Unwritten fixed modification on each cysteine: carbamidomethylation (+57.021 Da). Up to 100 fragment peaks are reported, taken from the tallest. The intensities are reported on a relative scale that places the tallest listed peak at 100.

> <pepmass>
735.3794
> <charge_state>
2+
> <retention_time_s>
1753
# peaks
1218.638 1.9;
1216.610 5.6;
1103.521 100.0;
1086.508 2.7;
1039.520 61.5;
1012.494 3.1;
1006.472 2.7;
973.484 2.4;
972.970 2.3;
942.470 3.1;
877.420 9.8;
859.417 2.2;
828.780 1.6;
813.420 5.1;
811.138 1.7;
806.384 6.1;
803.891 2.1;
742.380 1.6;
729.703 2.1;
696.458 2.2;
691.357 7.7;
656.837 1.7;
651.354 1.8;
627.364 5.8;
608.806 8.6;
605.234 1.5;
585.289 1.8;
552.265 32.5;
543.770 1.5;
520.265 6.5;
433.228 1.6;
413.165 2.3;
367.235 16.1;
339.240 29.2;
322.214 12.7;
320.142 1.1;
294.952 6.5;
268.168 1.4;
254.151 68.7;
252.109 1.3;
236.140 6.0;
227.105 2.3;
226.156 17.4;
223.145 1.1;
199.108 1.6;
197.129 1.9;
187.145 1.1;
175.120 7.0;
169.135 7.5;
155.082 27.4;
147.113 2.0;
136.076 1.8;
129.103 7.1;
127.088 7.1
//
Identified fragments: 1103.521 = y(9); 254.151 = b(3); 1039.520 = y(9)-CH4SO; 552.265 = y(9)^2+; 339.240 = a(4); 155.082 = b(2); 226.156 = a(3); 367.235 = b(4); 877.420 = y(7); 608.806 = y(10)^2+; 691.357 = y(5); 169.135 = int PV-CO; 127.088 = a(2); 175.120 = y(1); 520.265 = y(9)-CH4SO^2+; 806.384 = y(6); 236.140 = b(3)-H2O; 627.364 = y(5)-CH4SO; 1216.610 = y(10); 813.420 = y(7)-CH4SO; 942.470 = y(8)-CH4SO; 1006.472 = y(8); 413.165 = int PEAD; 227.105 = int PE; 859.417 = y(7)-H2O; 197.129 = int PV; 199.108 = int PE-CO
Rank 1: GPVLPEADQQM(+15.99)LR
Confidence: 0.99
Formula: C62H104N18O21S | Intensity explained: 87% | Bonds covered: 8 of 12 | Species: Homo sapiens | Order not shown by the fragments: G1-P2, Q9-L12

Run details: Sample origin: Homo sapiens. Digestion was done with trypsin. Precursor fragmentation: HCD.